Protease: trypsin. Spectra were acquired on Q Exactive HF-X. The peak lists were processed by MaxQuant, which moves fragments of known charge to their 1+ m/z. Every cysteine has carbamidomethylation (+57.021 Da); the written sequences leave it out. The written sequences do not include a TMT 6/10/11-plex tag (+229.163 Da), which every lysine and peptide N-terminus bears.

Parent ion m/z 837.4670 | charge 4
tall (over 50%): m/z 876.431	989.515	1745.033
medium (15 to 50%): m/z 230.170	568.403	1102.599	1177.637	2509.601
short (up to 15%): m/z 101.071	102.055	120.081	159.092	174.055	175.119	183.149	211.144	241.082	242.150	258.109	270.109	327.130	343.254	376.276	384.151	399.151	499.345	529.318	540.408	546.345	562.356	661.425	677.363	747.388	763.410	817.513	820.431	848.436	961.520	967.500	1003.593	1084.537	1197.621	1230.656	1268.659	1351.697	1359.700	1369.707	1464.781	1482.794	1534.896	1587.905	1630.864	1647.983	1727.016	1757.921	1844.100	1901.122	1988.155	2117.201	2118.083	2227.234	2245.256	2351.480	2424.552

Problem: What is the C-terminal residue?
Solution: It is arginine (R).

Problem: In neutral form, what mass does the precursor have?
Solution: (m/z − 1.00728) × 4 = 3345.839 Da.

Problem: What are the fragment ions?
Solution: 175.12 is y1 +R; 763.41 is y7; 820.43 is y8 +G; 967.50 is y9 +F; 1177.64 is y11 +PL; 1534.90 is y12 +K; 1647.98 is y13 +L; 1745.03 is y14 +P; 1844.10 is y15 +V; 1901.12 is y16 +G; 1988.16 is y17 +S; 2117.20 is y18 +E; 2245.26 is y19 +Q; 343.25 is b1 +I; 529.32 is b3 +GE; 747.39 is b4 +W(+31.99); 876.43 is b5 +E; 989.52 is b6 +L; 1102.60 is b7 +I; 1230.66 is b8 +Q; 1359.70 is b9 +E; 1727.02 is y14-H2O; 2227.23 is y19-H2O; 848.44 is a5; 961.52 is a6; 183.15 is int(PL-CO); 211.14 is int(PL); 242.15 is int(IQ); 258.11 is int(QE); 568.40 is int(PLK); 101.07 is Q immonium; 102.06 is E immonium; 120.08 is F immonium; 159.09 is W immonium; 230.17 is intact tag

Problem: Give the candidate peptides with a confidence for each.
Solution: IGEW(+31.99)ELIQESGVPLKPLFGPGYTGIR
Est. probability: 90%

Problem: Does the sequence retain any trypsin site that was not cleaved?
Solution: None were missed.

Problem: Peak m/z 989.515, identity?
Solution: At m/z 989.515: b6, corresponding to the first 6 residues (IGEWEL), charge 1+.

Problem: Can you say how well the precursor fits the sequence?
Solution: The m/z calculates to 837.4667, so the error is +0.3 ppm.